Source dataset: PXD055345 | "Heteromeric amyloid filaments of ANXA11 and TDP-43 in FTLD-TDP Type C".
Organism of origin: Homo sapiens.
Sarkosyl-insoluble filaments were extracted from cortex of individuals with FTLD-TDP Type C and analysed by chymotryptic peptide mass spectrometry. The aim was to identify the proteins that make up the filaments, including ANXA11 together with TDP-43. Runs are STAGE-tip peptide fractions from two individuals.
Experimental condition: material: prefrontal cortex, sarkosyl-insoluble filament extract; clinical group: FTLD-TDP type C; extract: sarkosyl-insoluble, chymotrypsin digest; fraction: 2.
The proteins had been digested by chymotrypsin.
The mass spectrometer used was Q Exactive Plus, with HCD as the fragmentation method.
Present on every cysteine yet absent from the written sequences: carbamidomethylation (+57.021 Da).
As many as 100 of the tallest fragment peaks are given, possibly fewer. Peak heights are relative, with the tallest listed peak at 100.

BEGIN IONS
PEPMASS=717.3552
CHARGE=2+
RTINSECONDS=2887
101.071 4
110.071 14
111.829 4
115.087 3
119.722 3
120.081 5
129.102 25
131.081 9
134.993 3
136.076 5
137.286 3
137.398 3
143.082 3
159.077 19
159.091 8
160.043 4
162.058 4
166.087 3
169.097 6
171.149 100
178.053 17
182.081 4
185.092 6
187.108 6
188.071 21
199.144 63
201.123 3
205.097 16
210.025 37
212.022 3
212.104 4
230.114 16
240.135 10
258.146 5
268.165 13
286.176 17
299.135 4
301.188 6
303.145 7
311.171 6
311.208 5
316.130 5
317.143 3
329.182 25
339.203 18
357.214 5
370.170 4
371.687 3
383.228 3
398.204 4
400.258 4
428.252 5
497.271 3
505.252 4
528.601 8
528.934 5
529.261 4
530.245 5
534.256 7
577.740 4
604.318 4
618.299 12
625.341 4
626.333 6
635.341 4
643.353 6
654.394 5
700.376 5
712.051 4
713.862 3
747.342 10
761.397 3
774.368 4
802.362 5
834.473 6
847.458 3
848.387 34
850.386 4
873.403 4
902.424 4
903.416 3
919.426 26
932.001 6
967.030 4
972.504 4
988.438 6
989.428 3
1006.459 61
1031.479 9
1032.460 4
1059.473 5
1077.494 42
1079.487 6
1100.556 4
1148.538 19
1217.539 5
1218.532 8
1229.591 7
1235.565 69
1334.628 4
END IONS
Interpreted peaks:
101.071  Imm-Q
115.087  AA-CO internal
131.081  SA-CO internal
143.082  AA internal
159.077  SA internal
159.091  Imm-W
169.097  VS-H2O internal
171.149  a2
187.108  VS internal
199.144  b2
205.097  y1
212.104  SAA-H2O internal
230.114  SAA internal
240.135  VSA-H2O internal
258.146  VSA internal
268.165  b3-H2O
286.176  b3
316.130  y2-H2O
317.143  SAAS internal
329.182  VSAA internal
339.203  b4-H2O
357.214  b4
400.258  a5
428.252  b5
497.271  b6-H2O
530.245  y9-H2O^2
618.299  y4
747.342  y5
848.387  y6
919.426  y7
972.504  b10
988.438  y8-H2O
989.428  y8-NH3
1006.459  y8
1059.473  y9-H2O
1077.494  y9
1100.556  b11
1148.538  y10
1218.532  y11-NH3
1235.565  y11
1334.628  y12
Peptide call: VVSAASATERQEW
Chance of being right: 0.99
Other possibilities: none found
Modified residues: none | Molecular formula: C61H96N18O22 | Backbone bonds with an ion: 12 of 12 | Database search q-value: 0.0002 | Protein: Pleckstrin homology domain-containing family F member 1 (PLEKHF1, Q96S99) | Position in protein: 110-122 | Species: Homo sapiens | Observed mass: 1432.696 Da | Order not fixed by the main ion series: none